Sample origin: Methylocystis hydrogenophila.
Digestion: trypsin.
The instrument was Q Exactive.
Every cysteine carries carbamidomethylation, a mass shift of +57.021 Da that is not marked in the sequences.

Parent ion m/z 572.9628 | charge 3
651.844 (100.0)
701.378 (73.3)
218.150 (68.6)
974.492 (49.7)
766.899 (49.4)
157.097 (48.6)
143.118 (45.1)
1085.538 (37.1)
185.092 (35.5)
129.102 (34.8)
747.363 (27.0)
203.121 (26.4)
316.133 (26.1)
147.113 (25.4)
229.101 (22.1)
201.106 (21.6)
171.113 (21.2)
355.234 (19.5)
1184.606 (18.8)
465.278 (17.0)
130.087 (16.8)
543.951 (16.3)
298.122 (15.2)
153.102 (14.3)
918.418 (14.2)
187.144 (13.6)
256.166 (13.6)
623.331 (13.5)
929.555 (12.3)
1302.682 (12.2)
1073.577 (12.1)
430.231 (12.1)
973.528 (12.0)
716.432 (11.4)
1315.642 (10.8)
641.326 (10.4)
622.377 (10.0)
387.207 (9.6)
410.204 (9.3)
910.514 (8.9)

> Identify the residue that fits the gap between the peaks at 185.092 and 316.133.
Gap: 131.041 | Match: methionine (M) | Residue mass: 131.040

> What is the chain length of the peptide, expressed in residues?
The peptide has 16 residues.

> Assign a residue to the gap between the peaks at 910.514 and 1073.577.
With a residue mass of 163.063, tyrosine (Y) matches the gap of 163.063.

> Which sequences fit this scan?
SPMVGTAYLRPNPDAK
How sure: confident

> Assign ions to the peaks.
129.102: y1-H2O, 130.087: y1-NH3, 147.113: y1, 157.097: a2, 185.092: b2, 201.106: int(PM-CO), 218.150: y2, 229.101: int(PM), 298.122: b3-H2O, 316.133: b3, 430.231: y4, 543.951: y15+++, 623.331: y11++, 641.326: y6, 651.844: y12++, 701.378: y13++, 766.899: y14++, 910.514: y8, 1073.577: y9, 1302.682: y12